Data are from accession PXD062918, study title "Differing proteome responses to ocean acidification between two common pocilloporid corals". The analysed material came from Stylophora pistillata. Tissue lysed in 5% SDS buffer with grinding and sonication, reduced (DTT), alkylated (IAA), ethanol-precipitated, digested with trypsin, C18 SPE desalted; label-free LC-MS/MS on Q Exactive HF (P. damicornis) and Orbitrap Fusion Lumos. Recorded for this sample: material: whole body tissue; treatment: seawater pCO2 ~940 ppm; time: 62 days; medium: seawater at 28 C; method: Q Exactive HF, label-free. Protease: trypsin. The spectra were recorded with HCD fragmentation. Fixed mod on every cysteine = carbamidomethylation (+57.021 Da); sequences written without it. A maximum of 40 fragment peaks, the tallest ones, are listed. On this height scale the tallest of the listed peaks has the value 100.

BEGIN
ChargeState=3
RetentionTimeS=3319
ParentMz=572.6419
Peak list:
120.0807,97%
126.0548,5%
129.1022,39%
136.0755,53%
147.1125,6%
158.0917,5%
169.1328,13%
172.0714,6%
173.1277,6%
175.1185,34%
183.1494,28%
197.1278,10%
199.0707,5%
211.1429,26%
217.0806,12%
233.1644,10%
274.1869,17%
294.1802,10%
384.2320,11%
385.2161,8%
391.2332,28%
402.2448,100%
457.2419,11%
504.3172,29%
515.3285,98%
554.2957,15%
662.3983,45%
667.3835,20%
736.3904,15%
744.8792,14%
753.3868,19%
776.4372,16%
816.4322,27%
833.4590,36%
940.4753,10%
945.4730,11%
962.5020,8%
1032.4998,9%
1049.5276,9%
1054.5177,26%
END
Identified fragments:
ion	m/z
imm F	120.0807
imm Y	136.0755
y1-NH3	158.0917
internal PV-CO	169.1328
internal GN	172.0714
y1	175.1185
a2	183.1494
internal PV	197.1278
internal SE-H2O	199.0707
b2	211.1429
internal SE	217.0806
y2	274.1869
internal PPV	294.1802
y3-H2O	384.2320
y3-NH3	385.2161
internal PPPV	391.2332
y3	402.2448
internal PPVY	457.2419
b5	504.3172
y4	515.3285
internal PPPVY	554.2957
y5	662.3983
b6	667.3835
y13-NH3++	744.8792
y13++	753.3868
y6	776.4372
y7-NH3	816.4322
y7	833.4590
b9	940.4753
y8-NH3	945.4730
y8	962.5020
y9-NH3	1032.4998
y9	1049.5276
b10	1054.5177
Assignment: LPPPVYSEGNFIQVR
Match probability: 99%
Modified residues: none
Chemical formula: C80H122N20O22
Calculated monoisotopic mass: 1714.9043 Da
Error: -0.2 ppm
Matched intensity: 91%
Measured neutral mass: 1714.904 Da